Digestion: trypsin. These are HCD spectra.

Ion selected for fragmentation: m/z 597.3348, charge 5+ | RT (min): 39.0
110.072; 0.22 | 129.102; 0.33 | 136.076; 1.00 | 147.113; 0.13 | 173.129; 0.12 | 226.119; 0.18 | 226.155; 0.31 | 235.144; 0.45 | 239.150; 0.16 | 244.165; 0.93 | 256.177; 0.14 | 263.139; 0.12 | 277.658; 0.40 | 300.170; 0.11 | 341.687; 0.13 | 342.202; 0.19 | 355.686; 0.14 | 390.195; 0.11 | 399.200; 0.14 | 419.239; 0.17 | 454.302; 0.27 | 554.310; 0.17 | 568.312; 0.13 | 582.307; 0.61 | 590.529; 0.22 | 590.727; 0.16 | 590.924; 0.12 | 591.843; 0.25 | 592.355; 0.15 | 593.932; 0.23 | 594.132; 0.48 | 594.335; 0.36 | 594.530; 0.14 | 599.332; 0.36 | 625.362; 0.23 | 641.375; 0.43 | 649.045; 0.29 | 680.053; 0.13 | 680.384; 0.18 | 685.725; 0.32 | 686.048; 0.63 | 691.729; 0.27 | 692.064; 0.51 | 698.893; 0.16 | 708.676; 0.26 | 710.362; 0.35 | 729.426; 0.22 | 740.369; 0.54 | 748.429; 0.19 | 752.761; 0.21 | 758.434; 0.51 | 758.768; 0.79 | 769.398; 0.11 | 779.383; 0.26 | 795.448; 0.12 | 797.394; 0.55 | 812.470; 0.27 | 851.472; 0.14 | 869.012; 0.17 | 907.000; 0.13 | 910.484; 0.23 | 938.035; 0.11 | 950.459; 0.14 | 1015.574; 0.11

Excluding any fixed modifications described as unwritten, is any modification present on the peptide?
None to report.

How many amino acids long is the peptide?
Number of residues: 25.

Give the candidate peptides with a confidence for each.
VRYYQSLQAHLKVDVYGRSHKPLPK
Confidence in the match: 0.99

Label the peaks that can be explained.
H immonium = 110.072, y1-H2O = 129.102, Y immonium = 136.076, y1 = 147.113, y2-H2O = 226.155, internal VY-CO = 235.144, b2-NH3 = 239.150, y2 = 244.165, b2 = 256.177, internal VY = 263.139, b5^2 = 355.686, b6-H2O^2 = 390.195, b6^2 = 399.200, b3 = 419.239, y4 = 454.302, a4 = 554.310, b4 = 582.307, y10^2 = 591.843, precursor-NH3^5 = 593.932, precursor-NH3^5+i = 594.132, precursor-NH3^5+2i = 594.335, y16^3 = 625.362, y11^2 = 641.375, y17^3 = 649.045, y18^3 = 691.729, y18^3+i = 692.064, y12^2 = 698.893, b5 = 710.362, y19^3 = 729.426, y13^2 = 748.429, y20^3 = 758.434, y20^3+i = 758.768, a6 = 769.398, b6-H2O = 779.383, b6 = 797.394, y14^2 = 812.470, y15^2 = 869.012, b7 = 910.484

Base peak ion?
m/z 136.076: Y immonium, the immonium ion of tyrosine.

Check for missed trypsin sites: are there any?
Count: 3. Location: after R2, K12 and R18.